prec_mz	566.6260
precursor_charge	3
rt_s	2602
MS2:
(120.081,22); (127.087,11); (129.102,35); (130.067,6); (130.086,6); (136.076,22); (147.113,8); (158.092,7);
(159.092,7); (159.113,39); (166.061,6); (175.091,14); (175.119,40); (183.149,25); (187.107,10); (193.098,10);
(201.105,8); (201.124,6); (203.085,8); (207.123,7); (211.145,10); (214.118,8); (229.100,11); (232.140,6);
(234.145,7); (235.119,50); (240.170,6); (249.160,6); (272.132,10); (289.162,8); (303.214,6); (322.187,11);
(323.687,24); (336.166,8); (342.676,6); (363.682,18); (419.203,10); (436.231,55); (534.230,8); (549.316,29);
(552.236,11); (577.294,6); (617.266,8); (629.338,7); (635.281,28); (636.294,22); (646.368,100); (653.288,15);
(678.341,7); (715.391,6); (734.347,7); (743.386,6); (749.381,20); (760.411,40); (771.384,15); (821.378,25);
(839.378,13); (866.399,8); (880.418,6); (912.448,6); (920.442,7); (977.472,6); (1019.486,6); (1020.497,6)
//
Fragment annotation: y1 +R 175.119; y2 +N 289.162; y3 +F 436.231; y4 +I 549.316; y5 +P 646.368; y5(2+) 323.687; y6 +N 760.411; b2 +SV 187.107; y1-17 158.092; y2-17 272.132; y3-17 419.203; y5-17 629.338; y6-17 743.386; b8-18 821.378; b9-18 920.442; a2 159.113; PI-28 internal 183.149; TV internal 201.124; PH-28 internal 207.123; PI internal 211.145; VN internal 214.118; PH internal 235.119; PHT internal 336.166; PHTSET internal 653.288; Imm-F 120.081
Ranking:
1) SVPHTSETVNPIFNR - firm
Molecular formula: C74H116N22O24
Matched intensity: 58%
Cleavages seen: 7 of 14
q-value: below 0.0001
Protein match: Endonuclease/exonuclease/phosphatase domain-containing protein (DPMN_046475, A0A9D4D6V4)
Organism: Dreissena polymorpha
Precursor neutral mass: 1696.856 Da
Stretches of unproven order: S1-V2, P3-V9
Likely also present: GVPMITTSDGR, 2+, precursor 567.28. Ions: y2 232.140; y6 636.294; y7 749.381; y8 880.418; y9 977.472

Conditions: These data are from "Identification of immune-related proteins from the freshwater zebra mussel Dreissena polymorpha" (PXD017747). This one is from Dreissena polymorpha. Digestion of the proteins employed trypsin. Spectra were acquired on Q Exactive HF.